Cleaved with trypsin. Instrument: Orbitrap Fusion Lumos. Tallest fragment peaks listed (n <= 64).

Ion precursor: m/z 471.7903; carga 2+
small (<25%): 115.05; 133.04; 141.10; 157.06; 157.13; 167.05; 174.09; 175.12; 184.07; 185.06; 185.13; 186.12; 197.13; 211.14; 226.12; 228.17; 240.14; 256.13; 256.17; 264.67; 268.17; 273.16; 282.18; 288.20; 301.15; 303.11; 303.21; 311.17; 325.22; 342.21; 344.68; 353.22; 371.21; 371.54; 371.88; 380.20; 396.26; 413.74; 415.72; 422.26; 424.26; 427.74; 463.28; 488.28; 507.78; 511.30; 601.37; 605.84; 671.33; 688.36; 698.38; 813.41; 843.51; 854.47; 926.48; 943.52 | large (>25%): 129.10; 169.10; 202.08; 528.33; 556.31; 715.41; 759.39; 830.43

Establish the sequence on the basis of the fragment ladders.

Since the precursor at m/z 471.7903 has charge 2+, its neutral mass is 941.566 Da.

Reading the y ions from the C-terminus, with water plus a proton (19.018) as the start:
y1 175.12: +156.10 = R
y2 288.20: +113.08 = L/I
y4 488.28: +200.08 = a gap that could be A + E
y5 601.37: +113.09 = L/I
y6 715.41: +114.04 = N
y7 843.51: +128.10 = K
From the last y ion to the whole peptide (MH+): 99.06 = V

Here is the b series, read from the N-terminus and starting from a proton (1.007):
b2 228.17: +227.16 = a gap that could be K + V
b3 342.21: +114.04 = N

Together the steps give VKNL[200.08 Da]LR, with each open stretch written as its mass. Any L could be I.

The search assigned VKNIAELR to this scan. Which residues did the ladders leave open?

The gap of 200.08 is AE, calculated 200.080.
Calculated mass 941.566 Da; observed 941.566 Da.

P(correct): 0.99
Fragment assignments:
y1 175.12
b2-NH3 211.14
b2 228.17
y2 288.20
b3 342.21
y7-NH3^2+ 413.74
y7^2+ 422.26
p-NH3^2+ 463.28
y4 488.28
y5 601.37
y6-NH3 698.38
y6 715.41
y7 843.51